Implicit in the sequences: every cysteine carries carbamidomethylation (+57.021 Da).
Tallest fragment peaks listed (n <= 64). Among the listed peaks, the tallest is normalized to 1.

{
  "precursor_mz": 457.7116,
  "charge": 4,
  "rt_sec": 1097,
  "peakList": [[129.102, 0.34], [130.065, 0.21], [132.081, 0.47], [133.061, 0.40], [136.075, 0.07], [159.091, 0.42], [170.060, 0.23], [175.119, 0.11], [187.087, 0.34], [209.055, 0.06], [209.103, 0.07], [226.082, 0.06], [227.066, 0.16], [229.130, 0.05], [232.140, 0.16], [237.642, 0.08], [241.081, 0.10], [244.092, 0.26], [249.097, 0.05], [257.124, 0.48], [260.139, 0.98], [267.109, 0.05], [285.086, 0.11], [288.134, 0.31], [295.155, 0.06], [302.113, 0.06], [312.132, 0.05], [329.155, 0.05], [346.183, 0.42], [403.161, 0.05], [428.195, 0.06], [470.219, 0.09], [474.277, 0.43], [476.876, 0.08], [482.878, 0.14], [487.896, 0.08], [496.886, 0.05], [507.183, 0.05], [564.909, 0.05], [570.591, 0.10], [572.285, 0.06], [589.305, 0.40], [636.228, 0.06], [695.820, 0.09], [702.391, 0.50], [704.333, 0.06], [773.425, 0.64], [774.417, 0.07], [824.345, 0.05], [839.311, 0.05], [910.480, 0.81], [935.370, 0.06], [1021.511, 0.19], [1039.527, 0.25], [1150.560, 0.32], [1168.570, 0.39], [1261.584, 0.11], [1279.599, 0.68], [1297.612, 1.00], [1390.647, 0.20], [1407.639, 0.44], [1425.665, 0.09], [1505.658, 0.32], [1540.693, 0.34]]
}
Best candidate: TWDQEEEHALDKNGR
Reliability: 99%
Lower-ranked matches: none found
Mods: none
Molecular formula: C76H114N24O29
Calculated monoisotopic mass: 1826.8184 Da
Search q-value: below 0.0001
Measured neutral mass: 1826.817 Da
Fragment ions: y1 (175.12), y2 (232.14), y3 (346.18), y4 (474.28), y4++ (237.64), y5 (589.31), y5++ (295.16), y6 (702.39), y7 (773.43), y8 (910.48), y9 (1039.53), y10 (1168.57), y11 (1297.61), y12 (1425.67), y13 (1540.69), b2 (288.13), b3 (403.16), y3-NH3 (329.16), y4-NH3++ (229.13), y9-H2O (1021.51), y10-H2O (1150.56), y11-H2O (1279.60), y12-H2O++ (704.33), a2 (260.14), int(HA) (209.10), int(DQ) (244.09), int(EH-H2O) (249.10), int(EH) (267.11), int(WD) (302.11), Imm-W (159.09)

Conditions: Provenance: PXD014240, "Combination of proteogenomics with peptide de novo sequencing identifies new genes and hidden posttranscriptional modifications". This sample is of Sordaria macrospora origin. Sample details: strain: R19027 (wild type); genotype: wild type; genome: PRJNA391581; material: mycelium; time: 7 days; medium: BMM liquid medium; method: trypsin digestion, pH 8. The protease used was trypsin.